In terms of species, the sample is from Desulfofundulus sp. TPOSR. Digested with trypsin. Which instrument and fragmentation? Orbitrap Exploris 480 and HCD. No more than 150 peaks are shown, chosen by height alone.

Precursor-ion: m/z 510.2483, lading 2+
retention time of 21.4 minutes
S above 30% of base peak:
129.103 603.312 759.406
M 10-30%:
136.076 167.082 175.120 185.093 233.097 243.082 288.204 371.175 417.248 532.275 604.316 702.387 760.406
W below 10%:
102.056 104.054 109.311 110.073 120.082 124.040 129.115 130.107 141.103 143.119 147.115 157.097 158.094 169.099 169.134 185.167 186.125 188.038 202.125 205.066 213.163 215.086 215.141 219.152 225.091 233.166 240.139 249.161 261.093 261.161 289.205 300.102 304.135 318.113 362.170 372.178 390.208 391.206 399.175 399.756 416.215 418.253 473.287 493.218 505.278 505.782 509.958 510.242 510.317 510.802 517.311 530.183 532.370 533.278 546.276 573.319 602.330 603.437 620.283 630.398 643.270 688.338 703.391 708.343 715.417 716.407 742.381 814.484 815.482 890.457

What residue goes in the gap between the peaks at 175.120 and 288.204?
The gap amounts to 113.084; the matching residue is leucine or isoleucine (L/I) at residue mass 113.084.

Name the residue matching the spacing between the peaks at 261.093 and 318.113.
Gap: 57.020 | Match: glycine (G) | Residue mass: 57.021

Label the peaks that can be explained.
603.312 is y5, 759.406 is y7, 129.103 is int GV-CO, 532.275 is y4, 233.097 is a2, 604.316 is y5 isotope, 760.406 is y7 isotope, 417.248 is y3, 288.204 is y2, 175.120 is y1, 243.082 is b2-H2O, 702.387 is y6, 102.056 is a1, 399.175 is b4-H2O, 533.278 is y4 isotope, 318.113 is b3, 300.102 is b3-H2O, 261.093 is b2, 104.054 is Imm-M, 418.253 is y3 isotope, 890.457 is y8, 742.381 is y7-NH3, 157.097 is int GV, 129.115 is Imm-R, 703.391 is y6 isotope, 158.094 is y1-NH3, 289.205 is y2 isotope, 130.107 is int GV-CO isotope

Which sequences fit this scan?
- EMGVADELR 99%

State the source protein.
Type I-A CRISPR-associated protein Cas4/Csa1 (cas4a, A0A6N7IM04, Desulfofundulus thermobenzoicus), residues 22 to 30.

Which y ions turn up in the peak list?
y1, y2, y3, y4, y5, y6, y7 and y8.

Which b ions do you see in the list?
b2 and b3.

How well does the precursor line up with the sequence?
theoretical_mz=510.2449; error=+6.6 ppm.